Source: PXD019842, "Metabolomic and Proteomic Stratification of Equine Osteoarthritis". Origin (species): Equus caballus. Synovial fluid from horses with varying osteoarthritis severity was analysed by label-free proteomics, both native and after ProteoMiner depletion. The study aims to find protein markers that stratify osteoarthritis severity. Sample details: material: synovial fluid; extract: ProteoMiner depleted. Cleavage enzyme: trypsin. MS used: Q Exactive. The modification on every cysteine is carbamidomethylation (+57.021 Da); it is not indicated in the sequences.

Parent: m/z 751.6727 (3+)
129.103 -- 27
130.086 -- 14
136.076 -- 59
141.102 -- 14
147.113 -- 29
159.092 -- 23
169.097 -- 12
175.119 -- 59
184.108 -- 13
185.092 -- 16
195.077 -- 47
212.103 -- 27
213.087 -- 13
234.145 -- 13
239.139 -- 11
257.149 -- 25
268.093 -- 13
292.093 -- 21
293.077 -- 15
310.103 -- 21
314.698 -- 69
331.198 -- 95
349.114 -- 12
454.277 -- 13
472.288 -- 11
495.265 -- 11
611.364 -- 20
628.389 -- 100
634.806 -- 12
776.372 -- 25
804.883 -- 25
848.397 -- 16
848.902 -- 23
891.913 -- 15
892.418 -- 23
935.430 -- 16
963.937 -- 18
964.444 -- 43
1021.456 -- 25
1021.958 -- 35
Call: NPDGSSSGPWCYTTDPTVRR (confidence 99%)
Molecular formula: C94H141N29O34S; Mass error: +2.1 ppm; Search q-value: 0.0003; From protein: Prothrombin (F2, F7BFJ1); Taxon: Equus caballus; Neutral mass: 2251.996 Da; Residues the ladder does not order: N1-P2, P9-W10, C11-D15, P16-R19
Fragment ions: 628.389 -> y_5 | 314.698 -> y_5++ | 136.076 -> immonium Y | 175.119 -> y_1 | 195.077 -> b_2-NH3 | 1021.958 -> y_18++ isotope | 212.103 -> b_2 | 1021.456 -> y_18++ | 776.372 -> y_12++ | 804.883 -> y_13++ | 892.418 -> y_15++ isotope | 159.092 -> immonium W | 848.902 -> y_14++ isotope | 310.103 -> b_3-NH3 | 611.364 -> y_5-NH3 | 963.937 -> y_17++ | 848.397 -> y_14++ | 185.092 -> internal PD-CO | 935.430 -> y_16++ | 891.913 -> y_15++ | 184.108 -> a_2 | 454.277 -> internal PTVR | 213.087 -> internal PD | 634.806 -> y_10++